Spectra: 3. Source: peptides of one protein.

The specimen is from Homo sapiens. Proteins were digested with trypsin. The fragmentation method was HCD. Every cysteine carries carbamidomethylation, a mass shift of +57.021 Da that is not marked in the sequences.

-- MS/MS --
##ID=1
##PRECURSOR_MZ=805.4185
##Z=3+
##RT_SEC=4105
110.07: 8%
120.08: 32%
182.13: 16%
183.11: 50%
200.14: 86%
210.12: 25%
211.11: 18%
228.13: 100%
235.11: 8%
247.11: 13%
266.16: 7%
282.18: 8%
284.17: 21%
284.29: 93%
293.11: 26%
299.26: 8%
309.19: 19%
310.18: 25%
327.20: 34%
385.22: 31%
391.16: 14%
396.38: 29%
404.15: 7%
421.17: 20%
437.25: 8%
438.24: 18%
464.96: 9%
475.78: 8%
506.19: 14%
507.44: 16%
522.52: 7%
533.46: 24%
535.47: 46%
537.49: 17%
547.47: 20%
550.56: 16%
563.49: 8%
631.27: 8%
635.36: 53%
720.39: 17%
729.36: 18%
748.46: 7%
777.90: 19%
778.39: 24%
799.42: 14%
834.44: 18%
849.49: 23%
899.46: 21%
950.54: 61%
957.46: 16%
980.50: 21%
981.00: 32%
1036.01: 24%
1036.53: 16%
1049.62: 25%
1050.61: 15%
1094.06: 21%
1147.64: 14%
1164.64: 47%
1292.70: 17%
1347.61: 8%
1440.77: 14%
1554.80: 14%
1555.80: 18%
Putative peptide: QVVQYEIDFQDVTTLHITHK
Probability: 99%
Ions assigned: 228.13 is b2; 200.14 is a2; 950.54 is y8; 635.36 is y5; 1164.64 is y10; 327.20 is b3; 120.08 is Imm-F; 981.00 is y16^2+i; 385.22 is y3; 293.11 is int YE; 1049.62 is y9; 210.12 is b2-18; 310.18 is b3-17; 778.39 is y13^2+i; 1036.01 is y17-17^2; 849.49 is y7; 284.17 is y2; 980.50 is y16^2; 1094.06 is y18^2; 421.17 is int QYE; 777.90 is y13^2; 309.19 is b3-18; 438.24 is b4-17; 729.36 is b6-18; 834.44 is y14^2; 211.11 is b2-17; 1555.80 is y13+i; 720.39 is y12^2; 1292.70 is y11; 957.46 is b8-18; 391.16 is int DFQ; 1554.80 is y13; 506.19 is int DFQD; 799.42 is parent-18^3; 437.25 is b4-18; 110.07 is Imm-H; 475.78 is y8^2; 266.16 is y2-18; 748.46 is y6

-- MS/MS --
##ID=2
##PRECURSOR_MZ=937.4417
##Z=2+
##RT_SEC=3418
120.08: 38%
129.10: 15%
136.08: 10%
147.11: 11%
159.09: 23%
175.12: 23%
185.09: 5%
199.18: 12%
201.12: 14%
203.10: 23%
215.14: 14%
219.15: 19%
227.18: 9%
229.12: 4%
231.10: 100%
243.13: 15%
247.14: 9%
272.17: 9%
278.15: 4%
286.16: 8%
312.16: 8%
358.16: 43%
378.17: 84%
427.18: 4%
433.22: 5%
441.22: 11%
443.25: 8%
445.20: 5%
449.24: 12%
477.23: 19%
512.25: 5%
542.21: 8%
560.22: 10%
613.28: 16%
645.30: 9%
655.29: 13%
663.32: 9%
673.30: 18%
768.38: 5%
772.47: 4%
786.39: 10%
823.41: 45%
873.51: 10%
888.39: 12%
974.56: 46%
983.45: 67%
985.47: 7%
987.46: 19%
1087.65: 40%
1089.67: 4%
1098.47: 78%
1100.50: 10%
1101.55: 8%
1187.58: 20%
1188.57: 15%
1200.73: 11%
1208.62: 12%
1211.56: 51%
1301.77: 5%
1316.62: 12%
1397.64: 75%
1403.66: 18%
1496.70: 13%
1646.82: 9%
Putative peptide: TEFVWLDCPLGSMYR
Probability: 99%
Ions assigned: 231.10 is b2; 378.17 is b3; 1098.47 is y9; 1397.64 is y11; 983.45 is y8; 1211.56 is y10; 823.41 is y7; 120.08 is Imm-F; 175.12 is y1; 159.09 is Imm-W; 203.10 is a2; 477.23 is b4; 219.15 is int FV-28; 613.28 is y5; 201.12 is int LD-28; 1496.70 is y12; 449.24 is a4; 136.08 is Imm-Y; 247.14 is int FV; 645.30 is b5-18; 663.32 is b5; 286.16 is int VW; 433.22 is int FVW; 229.12 is int LD

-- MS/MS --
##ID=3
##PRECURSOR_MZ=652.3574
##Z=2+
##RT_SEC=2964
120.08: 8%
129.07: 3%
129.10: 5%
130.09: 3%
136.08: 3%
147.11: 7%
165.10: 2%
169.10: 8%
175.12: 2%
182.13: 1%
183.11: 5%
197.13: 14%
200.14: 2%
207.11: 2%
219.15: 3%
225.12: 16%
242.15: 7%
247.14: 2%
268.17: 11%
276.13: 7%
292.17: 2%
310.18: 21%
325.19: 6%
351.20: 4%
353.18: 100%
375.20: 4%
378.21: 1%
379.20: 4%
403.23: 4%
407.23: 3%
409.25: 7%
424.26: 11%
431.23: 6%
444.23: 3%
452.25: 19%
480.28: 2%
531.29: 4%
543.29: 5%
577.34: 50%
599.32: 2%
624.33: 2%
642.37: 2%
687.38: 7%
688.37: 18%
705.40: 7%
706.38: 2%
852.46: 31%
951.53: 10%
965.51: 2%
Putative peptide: [Gln->pyro-Glu]-QLQVFQPAVYK
Probability: 99%
Ions assigned: 353.18 is b3; 577.34 is y5; 852.46 is y7; 310.18 is y2; 452.25 is b4; 688.37 is y6-17; 225.12 is b2; 197.13 is a2; 424.26 is a4; 268.17 is int PAV; 951.53 is y8; 169.10 is int PA; 120.08 is Imm-F; 276.13 is int FQ; 147.11 is y1; 409.25 is y3; 242.15 is int LQ; 705.40 is y6; 431.23 is int PAVY; 325.19 is a3; 129.10 is y1-18; 375.20 is int QVF; 136.08 is Imm-Y; 219.15 is int VF-28; 444.23 is int FQPA; 130.09 is y1-17; 599.32 is b5; 292.17 is y2-18; 480.28 is y4; 247.14 is int VF; 207.11 is b2-18

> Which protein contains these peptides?
Protein FAM187B (FAM187B, Q17R55).

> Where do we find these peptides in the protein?
QVVQYEIDFQDVTTLHITHK (102-121), TEFVWLDCPLGSMYR (227-241), QLQVFQPAVYK (275-285).

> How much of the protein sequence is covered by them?
Residue count: 46 covered of 369 total (12%).